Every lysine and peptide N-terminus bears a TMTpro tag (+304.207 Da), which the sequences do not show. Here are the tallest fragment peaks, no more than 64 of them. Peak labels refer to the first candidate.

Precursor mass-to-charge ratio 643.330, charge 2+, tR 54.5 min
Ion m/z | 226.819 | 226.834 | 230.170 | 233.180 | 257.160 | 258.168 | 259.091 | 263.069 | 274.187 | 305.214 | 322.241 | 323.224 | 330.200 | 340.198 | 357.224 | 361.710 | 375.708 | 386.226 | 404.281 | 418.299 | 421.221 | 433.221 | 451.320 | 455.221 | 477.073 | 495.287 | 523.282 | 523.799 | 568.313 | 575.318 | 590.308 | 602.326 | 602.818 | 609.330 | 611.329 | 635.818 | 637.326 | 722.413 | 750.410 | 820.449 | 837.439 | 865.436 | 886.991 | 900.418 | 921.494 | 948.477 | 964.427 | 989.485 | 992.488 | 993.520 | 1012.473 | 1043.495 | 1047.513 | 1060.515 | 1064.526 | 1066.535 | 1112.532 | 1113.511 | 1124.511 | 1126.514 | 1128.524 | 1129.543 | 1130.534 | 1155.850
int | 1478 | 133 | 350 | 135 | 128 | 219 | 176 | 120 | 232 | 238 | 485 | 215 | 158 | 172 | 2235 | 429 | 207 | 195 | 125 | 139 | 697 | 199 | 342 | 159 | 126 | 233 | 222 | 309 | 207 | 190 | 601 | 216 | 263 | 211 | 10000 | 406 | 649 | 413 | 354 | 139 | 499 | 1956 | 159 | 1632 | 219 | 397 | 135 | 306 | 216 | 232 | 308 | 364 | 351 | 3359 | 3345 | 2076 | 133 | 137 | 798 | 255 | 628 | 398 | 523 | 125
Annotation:
y(2) +VR	274.187
y(3) +M[Oxidation]	421.221
b(1) +W[Dioxidation]	523.282
b(2) +N	637.326
b(3) +I	750.410
b(4) +D	865.436
b(5) +M[Oxidation]	1012.473
y(2)-NH3	257.160
y(3)-CH4SO	357.224
b(5)-CH4SO	948.477
a(1)	495.287
a(2)	609.330
a(3)	722.413
a(4)	837.439
p-CH4SO^2	611.329
intact tag	305.214
Putative peptide: W[Dioxidation]NIDM[Oxidation]VR
Assignment confidence: tentative
Measured neutral mass: 1284.645 Da

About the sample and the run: Digestion was done with trypsin. Spectrometer: Orbitrap Fusion Lumos.